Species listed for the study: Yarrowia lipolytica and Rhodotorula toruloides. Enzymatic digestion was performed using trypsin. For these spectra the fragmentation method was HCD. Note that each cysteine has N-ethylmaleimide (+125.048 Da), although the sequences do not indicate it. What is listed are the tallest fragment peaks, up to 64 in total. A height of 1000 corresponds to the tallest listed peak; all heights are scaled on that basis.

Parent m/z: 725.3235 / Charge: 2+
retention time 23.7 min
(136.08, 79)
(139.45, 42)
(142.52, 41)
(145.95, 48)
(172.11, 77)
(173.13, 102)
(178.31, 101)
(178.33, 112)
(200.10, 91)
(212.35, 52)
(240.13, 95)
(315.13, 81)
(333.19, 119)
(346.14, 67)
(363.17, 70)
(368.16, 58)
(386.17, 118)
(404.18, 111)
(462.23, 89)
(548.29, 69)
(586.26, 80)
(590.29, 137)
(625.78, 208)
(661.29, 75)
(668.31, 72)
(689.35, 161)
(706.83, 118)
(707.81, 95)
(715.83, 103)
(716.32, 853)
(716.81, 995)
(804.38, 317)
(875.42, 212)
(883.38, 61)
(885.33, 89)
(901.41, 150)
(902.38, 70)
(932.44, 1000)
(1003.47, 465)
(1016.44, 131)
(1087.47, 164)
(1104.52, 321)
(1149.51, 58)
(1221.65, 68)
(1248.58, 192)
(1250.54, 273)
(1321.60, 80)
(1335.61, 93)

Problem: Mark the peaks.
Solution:
mz,ion
548.29,y4
901.41,y7 +SHE
1016.44,y8 +D
1087.47,y9 +A
1250.54,y10 +Y
625.78,y10^2+
1321.60,y11 +A
661.29,y11^2+
200.10,b2 +QA
363.17,b3 +Y
902.38,b8
346.14,b3-17
885.33,b8-17
172.11,a2
716.32,prec-18^2+
716.81,prec-17^2+
136.08,Imm-Y

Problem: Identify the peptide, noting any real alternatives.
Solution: QAYADSHEWNTK
P(correct): 99%

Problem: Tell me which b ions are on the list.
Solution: b2, b3 and b8.

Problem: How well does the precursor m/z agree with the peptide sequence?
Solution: Compared with the calculated m/z (725.3233), the error amounts to +0.3 ppm.